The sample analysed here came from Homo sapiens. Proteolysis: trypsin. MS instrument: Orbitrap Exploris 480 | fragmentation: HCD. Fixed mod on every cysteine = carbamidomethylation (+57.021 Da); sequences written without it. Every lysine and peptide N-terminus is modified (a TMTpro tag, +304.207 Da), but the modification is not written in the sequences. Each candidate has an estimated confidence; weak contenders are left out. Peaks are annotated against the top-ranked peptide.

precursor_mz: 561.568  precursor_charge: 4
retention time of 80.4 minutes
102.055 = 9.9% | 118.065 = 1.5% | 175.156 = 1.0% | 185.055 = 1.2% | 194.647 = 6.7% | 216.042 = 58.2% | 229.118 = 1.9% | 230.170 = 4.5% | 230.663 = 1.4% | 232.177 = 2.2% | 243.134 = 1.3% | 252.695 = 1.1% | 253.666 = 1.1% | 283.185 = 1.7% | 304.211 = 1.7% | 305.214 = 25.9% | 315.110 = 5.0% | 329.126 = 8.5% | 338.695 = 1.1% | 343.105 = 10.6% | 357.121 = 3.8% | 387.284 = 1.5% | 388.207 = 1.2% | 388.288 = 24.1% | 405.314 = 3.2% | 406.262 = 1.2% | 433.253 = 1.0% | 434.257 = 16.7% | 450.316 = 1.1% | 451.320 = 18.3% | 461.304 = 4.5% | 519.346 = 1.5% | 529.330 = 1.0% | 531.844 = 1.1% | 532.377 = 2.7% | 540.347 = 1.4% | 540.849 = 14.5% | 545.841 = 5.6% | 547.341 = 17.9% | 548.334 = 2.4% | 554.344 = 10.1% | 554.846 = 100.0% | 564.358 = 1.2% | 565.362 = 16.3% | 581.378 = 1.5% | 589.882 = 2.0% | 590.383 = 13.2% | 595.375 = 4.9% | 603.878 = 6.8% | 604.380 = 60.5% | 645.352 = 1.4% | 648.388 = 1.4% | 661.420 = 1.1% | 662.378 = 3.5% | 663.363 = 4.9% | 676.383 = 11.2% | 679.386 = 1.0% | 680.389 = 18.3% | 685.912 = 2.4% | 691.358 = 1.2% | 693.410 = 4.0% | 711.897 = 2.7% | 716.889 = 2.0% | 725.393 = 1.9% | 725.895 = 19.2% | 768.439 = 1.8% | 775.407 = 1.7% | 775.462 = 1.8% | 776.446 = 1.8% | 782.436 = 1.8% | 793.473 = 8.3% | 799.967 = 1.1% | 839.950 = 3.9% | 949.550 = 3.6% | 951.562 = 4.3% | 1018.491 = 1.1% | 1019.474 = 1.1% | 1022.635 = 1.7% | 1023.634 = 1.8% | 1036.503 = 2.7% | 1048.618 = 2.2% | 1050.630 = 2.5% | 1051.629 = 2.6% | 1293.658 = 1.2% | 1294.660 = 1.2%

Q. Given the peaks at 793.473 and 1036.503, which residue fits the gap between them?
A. Difference 243.030, in line with tyrosine (Y) with phosphorylation (residue mass 243.030).

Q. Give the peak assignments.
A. 451.320 = y1 | 565.362 = y2 | 283.185 = y2^2+ | 680.389 = y3 | 793.473 = y4 | 1036.503 = y5 | 434.257 = b1 | 547.341 = b2 | 676.383 = b3 | 554.846 = b4^2+ | 604.380 = b5^2+ | 725.895 = b6^2+ | 782.436 = b7^2+ | 839.950 = b8^2+ | 548.334 = y2-NH3 | 662.378 = y3-H2O | 663.363 = y3-NH3 | 775.462 = y4-H2O | 776.446 = y4-NH3 | 1018.491 = y5-H2O | 1019.474 = y5-NH3 | 529.330 = b2-H2O | 545.841 = b4-H2O^2+ | 595.375 = b5-H2O^2+ | 716.889 = b6-H2O^2+ | 406.262 = a1 | 519.346 = a2 | 648.388 = a3 | 229.118 = int(LD) | 243.134 = int(IE) | 315.110 = int(VY[Phospho]-CO) | 329.126 = int(Y[Phospho]L-CO) | 343.105 = int(VY[Phospho]) | 357.121 = int(Y[Phospho]L) | 532.377 = int(KV) | 661.420 = int(EKV) | 775.407 = int(KVY[Phospho]) | 102.055 = Imm-E | 216.042 = Imm-Y(ph) | 305.214 = tag ion

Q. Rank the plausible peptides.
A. EIEKVY[Phospho]LDNK (99%)

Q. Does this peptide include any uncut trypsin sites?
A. After K4; 1 in total.

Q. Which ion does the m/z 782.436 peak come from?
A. The peak at m/z 782.436 is b7^2+: the first 7 residues (EIEKVYL), charge 2+.